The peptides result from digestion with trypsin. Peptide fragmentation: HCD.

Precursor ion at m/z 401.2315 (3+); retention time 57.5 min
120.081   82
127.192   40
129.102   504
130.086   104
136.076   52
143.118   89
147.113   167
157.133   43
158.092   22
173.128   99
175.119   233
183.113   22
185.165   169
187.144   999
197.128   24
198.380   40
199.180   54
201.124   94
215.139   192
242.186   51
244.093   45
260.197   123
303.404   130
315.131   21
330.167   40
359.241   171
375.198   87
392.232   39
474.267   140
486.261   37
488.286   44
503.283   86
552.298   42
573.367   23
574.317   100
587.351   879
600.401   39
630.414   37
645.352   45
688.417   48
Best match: IKVSEAANELK
Confidence: 0.90
Runners-up: none close
Modifications: none
Precursor mass error: +1.1 ppm
Share of listed intensity explained: 23%
Bonds covered: 6 of 10
Neutral mass: 1200.673 Da
Order taken from the database: I1-K2, V3-E5, N8-E9
Annotated peaks:
y1-H2O 129.10
y1 147.11
y2 260.20
y1-NH3 130.09
y5 574.32
y4 503.28
b2 242.19
y6 645.35
y4-NH3 486.26